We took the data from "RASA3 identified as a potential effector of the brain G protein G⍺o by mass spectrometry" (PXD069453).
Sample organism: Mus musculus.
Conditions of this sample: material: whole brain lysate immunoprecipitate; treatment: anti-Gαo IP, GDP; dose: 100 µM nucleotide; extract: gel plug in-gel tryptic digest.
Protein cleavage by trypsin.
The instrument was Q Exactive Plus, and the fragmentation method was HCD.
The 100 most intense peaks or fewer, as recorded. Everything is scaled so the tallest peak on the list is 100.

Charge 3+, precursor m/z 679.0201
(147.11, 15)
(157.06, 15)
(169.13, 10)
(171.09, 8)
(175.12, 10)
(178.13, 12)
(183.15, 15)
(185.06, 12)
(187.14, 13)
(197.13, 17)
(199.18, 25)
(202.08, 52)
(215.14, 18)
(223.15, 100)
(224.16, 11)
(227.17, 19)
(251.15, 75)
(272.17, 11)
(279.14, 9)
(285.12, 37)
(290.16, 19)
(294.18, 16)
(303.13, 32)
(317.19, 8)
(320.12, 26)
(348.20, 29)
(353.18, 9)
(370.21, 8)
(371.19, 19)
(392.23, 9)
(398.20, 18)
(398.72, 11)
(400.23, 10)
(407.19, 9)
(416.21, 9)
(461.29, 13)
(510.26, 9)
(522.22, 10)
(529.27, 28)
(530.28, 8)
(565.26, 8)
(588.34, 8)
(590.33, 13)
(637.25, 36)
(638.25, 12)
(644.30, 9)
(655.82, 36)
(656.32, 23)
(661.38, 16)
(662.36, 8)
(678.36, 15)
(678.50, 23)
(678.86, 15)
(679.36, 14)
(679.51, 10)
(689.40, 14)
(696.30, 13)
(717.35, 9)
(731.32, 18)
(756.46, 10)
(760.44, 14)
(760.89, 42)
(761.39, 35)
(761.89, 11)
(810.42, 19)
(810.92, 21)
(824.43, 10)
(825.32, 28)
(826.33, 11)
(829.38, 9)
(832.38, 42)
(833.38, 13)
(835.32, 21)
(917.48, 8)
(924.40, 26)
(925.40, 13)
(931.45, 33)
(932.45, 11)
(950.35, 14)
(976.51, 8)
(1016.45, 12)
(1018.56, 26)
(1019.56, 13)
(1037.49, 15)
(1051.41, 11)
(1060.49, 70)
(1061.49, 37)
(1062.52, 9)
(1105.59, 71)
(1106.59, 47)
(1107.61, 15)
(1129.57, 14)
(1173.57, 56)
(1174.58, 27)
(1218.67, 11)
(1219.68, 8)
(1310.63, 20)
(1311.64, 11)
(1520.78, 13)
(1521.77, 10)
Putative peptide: SNTLVPIHIEVTSDEQPR [99%]
Modified residues: none; Chemical formula: C87H143N25O31; Calculated mass: 2034.0382 Da; Matched intensity: 41%; Cleavages seen: 14 of 17; Species: Mus musculus; Observed mass: 2034.038 Da; Order not fixed by the main ion series: S1-N2, P6-I7, T12-S13
Identified fragments: [(175.12, "y1"), (185.06, "b2-NH3"), (202.08, "b2"), (272.17, "y2"), (285.12, "b3-H2O"), (303.13, "b3"), (348.20, "int. PIH"), (398.20, "b4-H2O"), (400.23, "y3"), (416.21, "b4"), (461.29, "int. PIHI"), (529.27, "y4"), (530.28, "y4 isotope"), (590.33, "int. PIHIE"), (644.30, "y5"), (655.82, "y11++"), (656.32, "y11++ isotope"), (689.40, "int. PIHIEV"), (760.89, "y13++"), (761.39, "y13++ isotope"), (761.89, "y13++ 2nd isotope"), (810.42, "y14++"), (810.92, "y14++ isotope"), (832.38, "y7"), (833.38, "y7 isotope"), (917.48, "y16++"), (931.45, "y8"), (932.45, "y8 isotope"), (1060.49, "y9"), (1061.49, "y9 isotope"), (1173.57, "y10"), (1174.58, "y10 isotope"), (1310.63, "y11"), (1311.64, "y11 isotope")]